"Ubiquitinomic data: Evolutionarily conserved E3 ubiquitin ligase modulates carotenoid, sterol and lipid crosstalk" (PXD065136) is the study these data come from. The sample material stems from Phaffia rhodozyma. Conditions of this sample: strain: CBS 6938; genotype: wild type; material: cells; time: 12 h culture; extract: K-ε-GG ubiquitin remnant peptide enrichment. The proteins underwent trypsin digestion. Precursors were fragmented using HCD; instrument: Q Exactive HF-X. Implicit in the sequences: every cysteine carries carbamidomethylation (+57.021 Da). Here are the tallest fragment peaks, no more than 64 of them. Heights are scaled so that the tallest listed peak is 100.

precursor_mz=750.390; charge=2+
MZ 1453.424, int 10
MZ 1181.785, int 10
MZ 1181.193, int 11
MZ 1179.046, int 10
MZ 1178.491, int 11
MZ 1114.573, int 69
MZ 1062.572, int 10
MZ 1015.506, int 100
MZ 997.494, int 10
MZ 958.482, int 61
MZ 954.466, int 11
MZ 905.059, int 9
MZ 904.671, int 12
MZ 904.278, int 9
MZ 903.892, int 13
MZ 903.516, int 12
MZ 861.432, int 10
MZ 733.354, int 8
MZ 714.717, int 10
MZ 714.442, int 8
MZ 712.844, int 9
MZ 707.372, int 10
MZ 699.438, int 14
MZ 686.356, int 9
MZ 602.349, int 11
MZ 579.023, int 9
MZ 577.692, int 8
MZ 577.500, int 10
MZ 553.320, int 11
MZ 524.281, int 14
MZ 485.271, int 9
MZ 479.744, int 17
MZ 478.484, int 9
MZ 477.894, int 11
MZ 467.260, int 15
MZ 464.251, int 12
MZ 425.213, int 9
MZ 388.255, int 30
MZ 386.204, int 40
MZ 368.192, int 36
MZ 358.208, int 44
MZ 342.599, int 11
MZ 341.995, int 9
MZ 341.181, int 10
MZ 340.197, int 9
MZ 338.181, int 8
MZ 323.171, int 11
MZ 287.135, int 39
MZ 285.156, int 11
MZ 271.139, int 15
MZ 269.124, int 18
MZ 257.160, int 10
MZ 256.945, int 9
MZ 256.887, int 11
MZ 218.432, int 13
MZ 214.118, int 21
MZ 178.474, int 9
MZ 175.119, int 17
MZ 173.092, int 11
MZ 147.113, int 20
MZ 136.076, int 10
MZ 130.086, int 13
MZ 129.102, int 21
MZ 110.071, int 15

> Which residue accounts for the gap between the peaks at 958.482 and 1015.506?
Observed difference: 57.024. Matching residue: glycine (G). Residue mass: 57.021.

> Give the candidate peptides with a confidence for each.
{"TAGGVVGPGSDVDLGAK": "confident, 99%"}

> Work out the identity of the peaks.
147.113: y_1, 388.255: y_4, 602.349: y_6, 861.432: y_9, 958.482: y_10, 479.744: y_10(2+), 1015.506: y_11, 1114.573: y_12, 173.092: b_2, 287.135: b_4, 386.204: b_5, 485.271: b_6, 997.494: b_12, 129.102: y_1-H2O, 130.086: y_1-NH3, 257.160: y_3-H2O, 269.124: b_4-H2O, 368.192: b_5-H2O, 467.260: b_6-H2O, 524.281: b_7-H2O, 358.208: a_5, 214.118: internal GGV, 285.156: internal AGGV

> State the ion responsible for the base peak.
The annotation at m/z 1015.506 is y_11, which stands for the last 11 residues (GPGSDVDLGAK), charge 1+.

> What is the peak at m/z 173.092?
That peak, m/z 173.092, is b_2: the first 2 residues (TA), charge 1+.